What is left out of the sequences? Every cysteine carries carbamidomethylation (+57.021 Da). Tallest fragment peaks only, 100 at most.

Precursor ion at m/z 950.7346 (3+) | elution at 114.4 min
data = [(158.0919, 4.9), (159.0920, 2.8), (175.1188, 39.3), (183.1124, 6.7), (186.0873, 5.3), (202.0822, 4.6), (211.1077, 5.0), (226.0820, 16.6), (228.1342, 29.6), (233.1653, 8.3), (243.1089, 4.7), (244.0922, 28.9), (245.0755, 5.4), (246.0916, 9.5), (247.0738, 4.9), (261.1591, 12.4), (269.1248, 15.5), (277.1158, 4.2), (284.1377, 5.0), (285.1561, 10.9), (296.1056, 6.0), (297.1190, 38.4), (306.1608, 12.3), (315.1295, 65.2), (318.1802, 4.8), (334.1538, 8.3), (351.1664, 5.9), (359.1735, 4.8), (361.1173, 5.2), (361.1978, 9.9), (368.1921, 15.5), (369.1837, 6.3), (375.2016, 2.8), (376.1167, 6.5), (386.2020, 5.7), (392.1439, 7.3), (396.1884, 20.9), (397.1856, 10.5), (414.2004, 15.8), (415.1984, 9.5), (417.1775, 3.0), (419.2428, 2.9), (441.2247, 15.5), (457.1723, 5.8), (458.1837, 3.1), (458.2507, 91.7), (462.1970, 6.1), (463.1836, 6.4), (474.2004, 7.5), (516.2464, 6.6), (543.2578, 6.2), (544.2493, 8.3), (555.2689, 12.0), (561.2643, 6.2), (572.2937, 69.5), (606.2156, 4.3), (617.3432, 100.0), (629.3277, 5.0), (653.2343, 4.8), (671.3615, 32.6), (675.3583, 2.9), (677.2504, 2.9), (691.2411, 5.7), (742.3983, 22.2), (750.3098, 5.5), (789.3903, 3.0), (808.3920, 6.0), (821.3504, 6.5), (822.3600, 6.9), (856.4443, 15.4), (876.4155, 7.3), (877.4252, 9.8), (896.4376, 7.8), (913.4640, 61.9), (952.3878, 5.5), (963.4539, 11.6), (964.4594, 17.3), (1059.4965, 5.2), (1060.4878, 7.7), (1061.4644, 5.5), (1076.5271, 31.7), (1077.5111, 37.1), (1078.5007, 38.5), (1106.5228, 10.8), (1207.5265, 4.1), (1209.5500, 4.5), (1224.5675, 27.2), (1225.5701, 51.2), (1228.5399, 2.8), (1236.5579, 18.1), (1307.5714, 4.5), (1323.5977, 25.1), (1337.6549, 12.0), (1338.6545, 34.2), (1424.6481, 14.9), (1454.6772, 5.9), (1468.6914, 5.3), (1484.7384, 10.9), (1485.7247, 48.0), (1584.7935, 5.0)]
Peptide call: LNMDEFAMGSSNETSCYGNAVNPWR
Conf.: confident, 99%
Calculated monoisotopic mass: 2849.1843 Da; Matched intensity: 40%; Bond coverage: 18 of 24; Neutral mass: 2849.182 Da
Ions assigned: 158.09 y1-NH3, 159.09 imm. W, 175.12 y1, 211.11 b2-NH3, 228.13 b2, 243.11 internal GNA, 285.16 internal NAV, 359.17 b3, 361.12 internal NMD, 361.20 y2, 376.12 internal MDE, 392.14 internal DEF, 441.22 y3-NH3, 457.17 b4-NH3, 458.25 y3, 463.18 internal DEFA, 474.20 b4, 555.27 y4-NH3, 572.29 y4, 671.36 y5, 742.40 y6, 750.31 b6, 821.35 b7, 822.36 b7 13C, 856.44 y7, 896.44 y8-NH3, 913.46 y8, 952.39 b8, 1059.50 y9-NH3, 1076.53 y9, 1236.56 y10, 1323.60 y11, 1424.65 y12
Probably co-isolated: ENAVFLFNSSGDPTLMR (2+), giving 244.09 b2, 306.16 y2, 315.13 b3, 414.20 b4, 419.24 y3, 561.26 b5, 617.34 y5, 789.39 y7, 963.45 y9, 1224.57 y11, 1337.65 y12

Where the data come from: Organisms in this study: Alteromonas macleodii and Ruegeria pomeroyi DSS-3. Sample details: strain: DSS-3; material: cells; medium: acetate. Proteins were cut into peptides with trypsin. Mass spectrometer used: Orbitrap Fusion.